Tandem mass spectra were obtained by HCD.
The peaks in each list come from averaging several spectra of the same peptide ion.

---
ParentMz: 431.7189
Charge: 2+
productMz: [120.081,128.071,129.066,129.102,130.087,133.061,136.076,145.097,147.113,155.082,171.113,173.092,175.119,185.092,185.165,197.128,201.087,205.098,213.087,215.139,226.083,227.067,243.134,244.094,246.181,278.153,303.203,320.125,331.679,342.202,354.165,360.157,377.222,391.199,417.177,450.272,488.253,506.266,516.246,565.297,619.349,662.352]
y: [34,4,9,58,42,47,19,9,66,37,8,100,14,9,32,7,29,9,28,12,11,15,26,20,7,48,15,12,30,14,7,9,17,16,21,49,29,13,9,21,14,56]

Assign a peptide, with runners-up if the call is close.
AEPDFGVK
Certainty: near certain

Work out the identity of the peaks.
120.081 imm. F
129.102 y1-H2O
130.087 y1-NH3
147.113 y1
173.092 a2
185.092 PD-CO internal
201.087 b2
205.098 FG internal
213.087 PD internal
246.181 y2
303.203 y3
320.125 DFG internal
331.679 y6 2+
360.157 PDF internal
417.177 PDFG internal
450.272 y4
516.246 PDFGV internal
565.297 y5
662.352 y6

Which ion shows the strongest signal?
Ion a2 is the peak at m/z 173.092: the first 2 residues (AE), charge 1+, minus CO.

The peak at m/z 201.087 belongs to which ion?
The m/z 201.087 peak is b2, meaning the first 2 residues (AE), charge 1+.